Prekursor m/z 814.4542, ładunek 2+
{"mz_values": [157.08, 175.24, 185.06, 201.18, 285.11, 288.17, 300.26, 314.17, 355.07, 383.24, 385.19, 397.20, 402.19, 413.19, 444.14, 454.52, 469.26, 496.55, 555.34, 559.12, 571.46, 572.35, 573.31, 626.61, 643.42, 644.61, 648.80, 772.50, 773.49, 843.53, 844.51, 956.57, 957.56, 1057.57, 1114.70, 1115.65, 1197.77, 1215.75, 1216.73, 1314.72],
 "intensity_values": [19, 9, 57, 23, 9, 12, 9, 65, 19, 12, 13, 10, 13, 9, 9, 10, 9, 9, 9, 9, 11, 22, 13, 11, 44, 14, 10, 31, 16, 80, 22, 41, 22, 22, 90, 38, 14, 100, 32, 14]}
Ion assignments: 157.08 [y1-H2O or a2] | 175.24 [y1] | 185.06 [b2] | 288.17 [y2] | 314.17 [b3] | 385.19 [y3-NH3 or a4] | 402.19 [y3] | 413.19 [b4] | 555.34 [y5-NH3] | 571.46 [b6] | 572.35 [y5] | 643.42 [y6] | 644.61 [y6 iso1] | 772.50 [y7] | 773.49 [y7 iso1] | 843.53 [y8] | 844.51 [y8 iso1] | 956.57 [y9] | 957.56 [y9 iso1] | 1057.57 [y10] | 1114.70 [y11] | 1115.65 [y11 iso1] | 1215.75 [y12] | 1216.73 [y12 iso1] | 1314.72 [y13]
Assignment: LAEVTGTLAEAGINIR - 0.99
Modified residues: none
Molecular formula: C70H122N20O24
Calculated mass: 1626.8941 Da
Error: -0.1 ppm
Matched intensity: 82%
Bonds covered: 13 of 15
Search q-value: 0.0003
From protein: ACT domain protein (DVU_1612, Q72BM3)
Protein positions: 17-32
Species: Nitratidesulfovibrio vulgaris

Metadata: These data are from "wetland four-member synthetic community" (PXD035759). Digestion of the proteins employed trypsin. These are HCD spectra acquired on LTQ Orbitrap Elite. Fragments were measured at unit resolution, so match them within 0.5 m/z.